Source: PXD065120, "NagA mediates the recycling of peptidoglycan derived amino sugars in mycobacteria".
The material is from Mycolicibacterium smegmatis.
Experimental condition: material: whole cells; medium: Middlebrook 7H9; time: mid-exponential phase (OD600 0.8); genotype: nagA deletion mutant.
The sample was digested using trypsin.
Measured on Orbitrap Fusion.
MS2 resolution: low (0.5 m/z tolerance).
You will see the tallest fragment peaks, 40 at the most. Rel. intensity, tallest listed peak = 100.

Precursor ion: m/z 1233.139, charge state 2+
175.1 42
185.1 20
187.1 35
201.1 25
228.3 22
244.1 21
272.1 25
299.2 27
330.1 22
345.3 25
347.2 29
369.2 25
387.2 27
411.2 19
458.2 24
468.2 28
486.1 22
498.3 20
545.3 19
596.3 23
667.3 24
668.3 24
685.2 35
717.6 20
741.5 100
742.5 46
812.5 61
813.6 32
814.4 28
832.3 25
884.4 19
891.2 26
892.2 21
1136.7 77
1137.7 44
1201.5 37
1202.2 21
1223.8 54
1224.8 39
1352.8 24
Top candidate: TLGDVQAM[+15.9949]PALESPQVAPVAEAVR (confidence 0.99)
Modifications: oxidation on M8; Chemical formula: C106H177N29O36S; Calculated mass: 2464.2632 Da; Share of listed intensity explained: 74%; Backbone bonds with an ion: 13 of 23; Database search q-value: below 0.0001; Protein: Uroporphyrinogen decarboxylase (hemE, A0QW23); Organism: Mycolicibacterium smegmatis; Order not fixed by the main ion series: T1-G3, Q6-A7, P9-L11, P14-V16, P18-V19, A20-E21, A22-V23
Peak annotations:
175.1	y1
345.3	y3
545.3	y5
741.5	y7
812.5	y8
1136.7	y11
1223.8	y12
1352.8	y13
891.2	y17²⁺
272.1	b3
387.2	b4
486.1	b5
685.2	b7
832.3	b8
369.2	b4-H2O
468.2	b5-H2O
596.3	b6-H2O
667.3	b7-H2O
668.3	b7-NH3
187.1	a2
244.1	a3
458.2	a5
742.5	y7 iso1
813.6	y8 iso1
1137.7	y11 iso1
1224.8	y12 iso1